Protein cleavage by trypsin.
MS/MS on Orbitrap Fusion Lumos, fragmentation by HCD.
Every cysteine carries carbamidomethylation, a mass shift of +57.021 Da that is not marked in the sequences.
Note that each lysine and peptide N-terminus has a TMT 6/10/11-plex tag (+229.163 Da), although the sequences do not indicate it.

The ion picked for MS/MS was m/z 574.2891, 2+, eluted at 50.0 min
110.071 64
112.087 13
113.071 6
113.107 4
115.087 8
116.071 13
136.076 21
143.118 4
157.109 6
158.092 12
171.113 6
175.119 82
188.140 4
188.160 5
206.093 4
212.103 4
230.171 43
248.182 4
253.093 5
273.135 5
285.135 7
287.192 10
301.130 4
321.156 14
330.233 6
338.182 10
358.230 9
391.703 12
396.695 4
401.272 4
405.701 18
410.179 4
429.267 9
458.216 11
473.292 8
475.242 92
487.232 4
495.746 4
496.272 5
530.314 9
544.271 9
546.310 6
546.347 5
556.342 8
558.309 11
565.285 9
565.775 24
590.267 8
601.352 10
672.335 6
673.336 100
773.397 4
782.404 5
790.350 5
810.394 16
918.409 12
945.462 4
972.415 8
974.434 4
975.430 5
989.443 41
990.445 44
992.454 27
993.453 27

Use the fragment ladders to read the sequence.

Precursor neutral mass is 1146.564 Da (m/z 574.2891, charge state 2+).

y fragments, read from the C-terminus, starting with one water and one proton (19.018):
y1 175.119: +156.101 = R
y2 338.182: +163.063 = Y
y3 475.242: +137.060 = H
y4 590.267: +115.025 = D
y6 790.350: +200.083 = perhaps A + E (order unknown)
Remainder from the last y ion to MH+: 357.22 = perhaps Q, or A + G, after taking off the terminal +229.16 (order unknown)

Beginning at a proton (1.007), read the b ions from the N-terminus:
b1 287.192: +286.185 = G with the terminal +229.16
b2 358.230: +71.038 = A
b3 429.267: +71.037 = A
b4 558.309: +129.042 = E
b5 673.336: +115.027 = D
b6 810.394: +137.058 = H
The last b ion falls 319.17 short of MH+ minus water, which corresponds to perhaps R + Y (order unknown)

The peptide assignment is GAAEDHYR, for which the calculated mass is 1146.562 Da.

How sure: 0.99
What each peak is:
| m/z | ion |
|---|---|
| 175.12 | y_1 |
| 338.18 | y_2 |
| 475.24 | y_3 |
| 590.27 | y_4 |
| 790.35 | y_6 |
| 287.19 | b_1 |
| 358.23 | b_2 |
| 429.27 | b_3 |
| 558.31 | b_4 |
| 673.34 | b_5 |
| 810.39 | b_6 |
| 405.70 | b_6^2+ |
| 487.23 | b_7^2+ |
| 157.11 | y_1-18 |
| 158.09 | y_1-17 |
| 321.16 | y_2-17 |
| 458.22 | y_3-17 |
| 396.70 | b_6-18^2+ |
| 330.23 | a_2 |
| 401.27 | a_3 |
| 530.31 | a_4 |
| 782.40 | a_6 |
| 565.29 | prec-18^2+ |
| 565.78 | prec-17^2+ |
| 253.09 | internal DH |
| 273.14 | internal HY-28 |
| 301.13 | internal HY |
| 110.07 | imm(H) |
| 112.09 | imm(R-17) |
| 136.08 | imm(Y) |
| 230.17 | whole tag |